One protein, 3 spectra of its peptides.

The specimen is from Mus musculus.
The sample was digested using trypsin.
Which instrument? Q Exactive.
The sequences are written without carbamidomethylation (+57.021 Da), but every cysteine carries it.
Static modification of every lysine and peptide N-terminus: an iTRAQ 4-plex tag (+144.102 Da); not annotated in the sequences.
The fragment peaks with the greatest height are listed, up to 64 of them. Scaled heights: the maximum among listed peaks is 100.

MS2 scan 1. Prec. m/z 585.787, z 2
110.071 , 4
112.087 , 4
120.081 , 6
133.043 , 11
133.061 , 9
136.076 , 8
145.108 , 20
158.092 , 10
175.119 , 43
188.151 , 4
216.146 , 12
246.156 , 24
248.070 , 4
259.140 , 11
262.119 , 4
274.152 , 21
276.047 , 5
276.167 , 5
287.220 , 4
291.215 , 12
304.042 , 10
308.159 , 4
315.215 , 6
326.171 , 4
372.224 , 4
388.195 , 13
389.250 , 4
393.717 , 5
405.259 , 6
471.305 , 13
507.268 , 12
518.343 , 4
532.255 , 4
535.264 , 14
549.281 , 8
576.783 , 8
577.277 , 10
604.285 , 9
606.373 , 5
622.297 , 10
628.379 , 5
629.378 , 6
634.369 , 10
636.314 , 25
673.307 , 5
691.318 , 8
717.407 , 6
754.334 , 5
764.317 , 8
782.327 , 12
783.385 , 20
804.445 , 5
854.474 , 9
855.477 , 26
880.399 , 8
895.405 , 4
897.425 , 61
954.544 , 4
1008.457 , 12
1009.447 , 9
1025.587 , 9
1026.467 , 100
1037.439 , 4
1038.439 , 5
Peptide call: ENFSCLTR (99%)
Peak assignments: 897.425 y7; 175.119 y1; 636.314 y5; 246.156 a1; 274.152 b1; 783.385 y6; 145.108 whole tag; 535.264 b3; 388.195 b2; 507.268 a3; 782.327 b5; 259.140 y2-NH3; 133.043 immonium C(cam); 158.092 y1-NH3; 622.297 b4; 577.277 precursor-NH3^2; 604.285 b4-H2O; 880.399 y7-NH3; 549.281 y4; 764.317 b5-H2O; 576.783 precursor-H2O^2; 120.081 immonium F; 754.334 a5; 276.167 y2; 532.255 y4-NH3; 389.250 y3; 372.224 y3-NH3; 895.405 b6; 262.119 int. NF; 248.070 int. SC; 112.087 immonium R-NH3

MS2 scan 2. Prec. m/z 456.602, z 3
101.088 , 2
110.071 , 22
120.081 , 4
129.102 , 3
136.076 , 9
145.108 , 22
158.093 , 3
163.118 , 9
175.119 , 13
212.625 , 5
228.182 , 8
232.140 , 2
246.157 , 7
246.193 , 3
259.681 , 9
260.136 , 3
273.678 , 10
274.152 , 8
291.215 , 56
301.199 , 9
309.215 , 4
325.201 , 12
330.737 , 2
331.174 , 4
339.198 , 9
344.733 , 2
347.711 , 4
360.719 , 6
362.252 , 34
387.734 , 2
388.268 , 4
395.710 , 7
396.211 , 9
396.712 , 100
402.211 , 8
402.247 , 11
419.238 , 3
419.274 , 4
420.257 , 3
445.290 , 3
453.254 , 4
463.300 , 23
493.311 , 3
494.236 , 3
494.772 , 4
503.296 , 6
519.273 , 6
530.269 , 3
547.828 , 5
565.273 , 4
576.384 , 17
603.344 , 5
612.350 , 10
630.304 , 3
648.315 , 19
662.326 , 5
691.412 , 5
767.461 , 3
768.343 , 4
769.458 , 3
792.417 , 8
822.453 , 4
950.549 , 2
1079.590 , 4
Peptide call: EKMDLTAK (99%)
Peak assignments: 396.712 b4^2; 291.215 y1; 362.252 y2; 463.300 y3; 145.108 whole tag; 576.384 y4; 273.678 b2^2; 339.198 b3^2; 792.417 b4; 274.152 b1; 246.157 a1; 519.273 int. KMD; 547.828 y7^2; 691.412 y5; 494.772 b6-H2O^2; 453.254 b5^2; 822.453 y6; 445.290 y3-H2O

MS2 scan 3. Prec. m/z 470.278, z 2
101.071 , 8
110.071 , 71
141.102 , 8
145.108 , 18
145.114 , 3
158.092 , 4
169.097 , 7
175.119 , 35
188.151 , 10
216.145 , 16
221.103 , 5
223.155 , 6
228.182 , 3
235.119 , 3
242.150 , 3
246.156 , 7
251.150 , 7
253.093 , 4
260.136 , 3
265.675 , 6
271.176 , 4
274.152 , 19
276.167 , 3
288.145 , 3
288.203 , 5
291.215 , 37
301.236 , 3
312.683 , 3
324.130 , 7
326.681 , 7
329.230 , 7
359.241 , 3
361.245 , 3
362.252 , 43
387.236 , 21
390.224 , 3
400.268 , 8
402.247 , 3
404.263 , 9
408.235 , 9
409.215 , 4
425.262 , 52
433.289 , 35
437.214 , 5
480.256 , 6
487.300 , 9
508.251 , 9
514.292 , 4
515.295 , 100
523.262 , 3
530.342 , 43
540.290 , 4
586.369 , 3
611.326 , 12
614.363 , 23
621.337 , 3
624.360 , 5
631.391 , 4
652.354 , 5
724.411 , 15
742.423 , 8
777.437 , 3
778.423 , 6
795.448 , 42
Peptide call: AIADHIR (99%)
Peak assignments: 515.295 b4; 110.071 immonium H; 425.262 y3; 175.119 y1; 145.108 whole tag; 216.145 b1; 724.411 y6; 611.326 y5; 188.151 a1; 408.235 y3-NH3; 487.300 a4; 400.268 b3; 329.230 b2; 324.130 int. ADH; 326.681 b5^2; 251.150 int. HI; 223.155 int. HI-CO; 437.214 int. IADH; 624.360 a5; 652.354 b5; 288.203 y2; 158.092 y1-NH3; 253.093 int. DH; 271.176 y2-NH3; 540.290 y4; 301.236 a2; 523.262 y4-NH3

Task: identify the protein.
Malate dehydrogenase, cytoplasmic (Mdh1, P14152).

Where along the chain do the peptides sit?
ENFSCLTR (150-157), AIADHIR (249-255), EKMDLTAK (311-318).

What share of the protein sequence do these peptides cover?
The protein has 334 residues and they cover 23 of them (7%).